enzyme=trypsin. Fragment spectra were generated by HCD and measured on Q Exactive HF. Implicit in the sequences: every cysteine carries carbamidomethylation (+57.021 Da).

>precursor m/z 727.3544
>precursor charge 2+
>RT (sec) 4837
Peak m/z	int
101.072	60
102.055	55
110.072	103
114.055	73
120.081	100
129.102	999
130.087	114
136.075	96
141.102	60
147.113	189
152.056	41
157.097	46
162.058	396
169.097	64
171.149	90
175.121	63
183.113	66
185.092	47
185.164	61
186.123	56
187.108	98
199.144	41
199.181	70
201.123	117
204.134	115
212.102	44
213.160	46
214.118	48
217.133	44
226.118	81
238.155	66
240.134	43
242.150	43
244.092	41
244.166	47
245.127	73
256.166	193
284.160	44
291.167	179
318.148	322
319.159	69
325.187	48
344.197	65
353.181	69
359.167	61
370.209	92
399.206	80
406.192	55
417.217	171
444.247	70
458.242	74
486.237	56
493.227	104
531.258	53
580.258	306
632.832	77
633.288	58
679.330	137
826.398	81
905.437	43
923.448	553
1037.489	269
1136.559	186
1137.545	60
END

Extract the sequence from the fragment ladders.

Neutral mass 1452.694 Da (precursor m/z 727.3544, 2+).

With water plus a proton (19.018) as the starting point, the y ladder from the C-terminus reads:
y1 147.113: +128.095 = K
y2 204.134: +57.021 = G
y3 291.167: +87.033 = S
y4 406.192: +115.025 = D
y5 493.227: +87.035 = S
y6 580.258: +87.031 = S
y7 679.330: +99.072 = V
y8 826.398: +147.068 = F
y9 923.448: +97.050 = P
y10 1037.489: +114.041 = N
y11 1136.559: +99.070 = V
MH+ minus the last y ion: 317.14 = residues left unassigned

b ladder as read from the N-terminus, with a proton (1.007) as the base:
b(n) 318.148: +317.141 = residues left unassigned
b(n) 417.217: +99.069 = V
b(n) 531.258: +114.041 = N

Reading, N- to C-terminus: [317.141 Da]VNPFVSSDSGK (unresolved stretches are given as masses).

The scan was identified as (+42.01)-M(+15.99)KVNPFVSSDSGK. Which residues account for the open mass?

(+42.01)-M(+15.99)K accounts for the 317.141 gap (calc. 317.141).
The peptide's calculated mass is 1452.692 Da.

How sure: 99%
Peak annotations:
- y1-H2O, 129.102
- y9, 923.448
- a1, 162.058
- b2, 318.148
- y6, 580.258
- y10, 1037.489
- y1, 147.113
- y11, 1136.559
- y3, 291.167
- b3, 417.217
- y7, 679.330
- y2, 204.134
- y1-NH3, 130.087
- y5, 493.227
- immonium F, 120.081
- y2-NH3, 187.108
- y8, 826.398
- b3-H2O, 399.206
- y12 2+, 632.832
- internal VNPF, 458.242
- internal PF, 245.127
- internal PFV, 344.197
- internal PFVSSD, 633.288
- y2-H2O, 186.123
- y4, 406.192
- b4, 531.258
- internal VN, 214.118
- internal NP, 212.102
- internal PF-CO, 217.133
- y9-H2O, 905.437